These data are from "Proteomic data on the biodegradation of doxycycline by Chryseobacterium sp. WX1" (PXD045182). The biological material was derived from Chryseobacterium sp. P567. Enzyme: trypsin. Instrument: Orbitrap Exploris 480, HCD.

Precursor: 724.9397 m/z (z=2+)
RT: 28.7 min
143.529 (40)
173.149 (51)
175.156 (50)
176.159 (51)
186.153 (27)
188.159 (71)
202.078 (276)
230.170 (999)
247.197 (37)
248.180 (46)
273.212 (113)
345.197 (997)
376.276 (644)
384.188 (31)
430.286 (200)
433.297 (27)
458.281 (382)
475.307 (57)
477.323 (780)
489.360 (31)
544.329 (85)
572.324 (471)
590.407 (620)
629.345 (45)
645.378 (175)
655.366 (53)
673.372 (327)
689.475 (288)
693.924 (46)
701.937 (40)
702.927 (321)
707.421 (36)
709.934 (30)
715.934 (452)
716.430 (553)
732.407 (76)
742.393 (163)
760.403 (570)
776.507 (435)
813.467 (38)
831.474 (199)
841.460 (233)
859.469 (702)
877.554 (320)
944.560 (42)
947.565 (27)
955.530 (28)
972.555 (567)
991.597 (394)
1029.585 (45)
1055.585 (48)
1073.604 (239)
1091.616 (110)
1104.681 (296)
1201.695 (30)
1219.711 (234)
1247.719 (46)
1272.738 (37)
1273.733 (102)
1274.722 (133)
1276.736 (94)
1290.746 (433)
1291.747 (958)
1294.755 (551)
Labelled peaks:
- 376.276: y1
- 477.323: y2
- 590.407: y3
- 689.475: y4
- 776.507: y5
- 877.554: y6
- 991.597: y7
- 1104.681: y8
- 345.197: b1
- 458.281: b2
- 572.324: b3
- 673.372: b4
- 760.403: b5
- 859.469: b6
- 972.555: b7
- 1073.604: b8
- 655.366: b4-H2O
- 742.393: b5-H2O
- 841.460: b6-H2O
- 955.530: b7-NH3
- 1055.585: b8-H2O
- 430.286: a2
- 544.329: a3
- 645.378: a4
- 732.407: a5
- 831.474: a6
- 944.560: a7
- 715.934: precursor-H2O++
- 716.430: precursor-NH3++
- 230.170: whole tag
Possible sequences: {"[+229.1629]-DLNTSVITK[+229.1629]": "99%"}
Monoisotopic mass: 1447.8652 Da; Precursor error: -0.2 ppm; Matched intensity: 73%; Bond coverage: 8 of 8; Order not fixed by the main ion series: none